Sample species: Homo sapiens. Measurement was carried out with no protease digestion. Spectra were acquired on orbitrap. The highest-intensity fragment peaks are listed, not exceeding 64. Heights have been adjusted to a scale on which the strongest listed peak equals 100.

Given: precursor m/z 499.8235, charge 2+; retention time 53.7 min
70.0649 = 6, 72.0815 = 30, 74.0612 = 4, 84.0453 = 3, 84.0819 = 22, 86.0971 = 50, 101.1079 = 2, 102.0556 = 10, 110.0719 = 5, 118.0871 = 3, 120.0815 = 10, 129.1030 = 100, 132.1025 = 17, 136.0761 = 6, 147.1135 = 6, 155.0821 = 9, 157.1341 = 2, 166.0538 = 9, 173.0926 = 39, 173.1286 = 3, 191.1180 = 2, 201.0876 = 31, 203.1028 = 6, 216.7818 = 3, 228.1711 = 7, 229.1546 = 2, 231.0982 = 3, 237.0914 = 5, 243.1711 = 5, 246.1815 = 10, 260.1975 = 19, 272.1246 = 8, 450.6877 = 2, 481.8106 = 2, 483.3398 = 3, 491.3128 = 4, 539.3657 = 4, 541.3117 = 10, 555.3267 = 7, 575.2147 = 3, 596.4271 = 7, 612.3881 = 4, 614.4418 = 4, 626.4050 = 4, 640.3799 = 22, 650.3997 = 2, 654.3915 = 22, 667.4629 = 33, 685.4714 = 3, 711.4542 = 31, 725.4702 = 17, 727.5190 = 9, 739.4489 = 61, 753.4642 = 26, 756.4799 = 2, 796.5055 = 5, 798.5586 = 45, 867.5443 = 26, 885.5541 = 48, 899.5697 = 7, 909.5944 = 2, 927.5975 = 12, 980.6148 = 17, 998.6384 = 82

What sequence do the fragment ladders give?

In neutral form, the 2+ precursor at m/z 499.8235 has a mass of 997.632 Da.

Stepping through the y ions from the C-terminus, beginning from water plus a proton (19.018):
y1 132.1025: +113.0847 = L/I
y2 260.1975: +128.0950 = K
y? 614.4418: +354.2443 = an unassigned stretch
y? 727.5190: +113.0772 = L/I
y? 798.5586: +71.0396 = A
y? 927.5975: +129.0389 = E
Gap from the last y ion to MH+: 71.04 = A

The b-ion series, read from the N-terminus, with a start of 1.007 (one proton):
b2 201.0876: +200.0803 = a mass that would fit A + E, or C + P
b3 272.1246: +71.0370 = A
b5 541.3117: +269.1871 = a mass that would fit L/I + R
b6 640.3799: +99.0682 = V
b7 739.4489: +99.0690 = V
b8 867.5443: +128.0954 = K
Difference between MH+ less water and the last b ion: 113.08 = L/I

Given the precursor mass, the b ion at 541.3117 and the y ion at 614.4418 break bonds that are 156.11 apart: R

Assigned peptide AEALRVVKI, theoretical mass 997.628 Da. Telling L from I takes more than these masses.

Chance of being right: 99%
Interpreted peaks: 72.0815 (V immonium); 84.0453 (E-H2O immonium); 84.0819 (K-NH3 immonium); 86.0971 (L/I immonium); 101.1079 (K immonium); 102.0556 (E immonium); 132.1025 (y1); 173.0926 (a2); 201.0876 (b2); 228.1711 (internal VK); 243.1711 (y2-NH3); 260.1975 (y2); 272.1246 (b3); 483.3398 (internal RVVK); 491.3128 (precursor-NH3++); 541.3117 (b5); 612.3881 (a6); 614.4418 (y5); 640.3799 (b6); 711.4542 (a7); 727.5190 (y6); 739.4489 (b7); 798.5586 (y7); 867.5443 (b8); 909.5944 (y8-H2O); 927.5975 (y8); 998.6384 (precursor)